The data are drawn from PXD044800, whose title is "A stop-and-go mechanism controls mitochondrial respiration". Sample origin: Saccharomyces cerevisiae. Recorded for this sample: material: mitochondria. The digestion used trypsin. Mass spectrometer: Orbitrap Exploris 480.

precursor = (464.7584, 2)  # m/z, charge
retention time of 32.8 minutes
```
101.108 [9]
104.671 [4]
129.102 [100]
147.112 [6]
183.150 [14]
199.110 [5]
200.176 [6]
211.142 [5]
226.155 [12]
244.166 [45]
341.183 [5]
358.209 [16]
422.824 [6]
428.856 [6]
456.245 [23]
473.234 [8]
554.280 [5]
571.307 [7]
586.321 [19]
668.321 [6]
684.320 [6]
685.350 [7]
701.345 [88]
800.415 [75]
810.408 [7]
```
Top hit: KVDLDNPK (very strong)
PTMs: none | Chemical formula: C40H69N11O14 | Mass error: -0.3 ppm | Explained intensity: 91%
Ions assigned:
* 129.10 = y1-18
* 701.35 = y6
* 800.42 = y7
* 244.17 = y2
* 456.25 = precursor-17^2+
* 586.32 = y5
* 358.21 = y3
* 226.16 = y2-18
* 101.11 = a1
* 473.23 = y4
* 571.31 = b5
* 685.35 = b6
* 684.32 = y6-17
* 200.18 = a2
* 147.11 = y1
* 668.32 = b6-17
* 554.28 = b5-17
* 341.18 = y3-17
* 211.14 = b2-17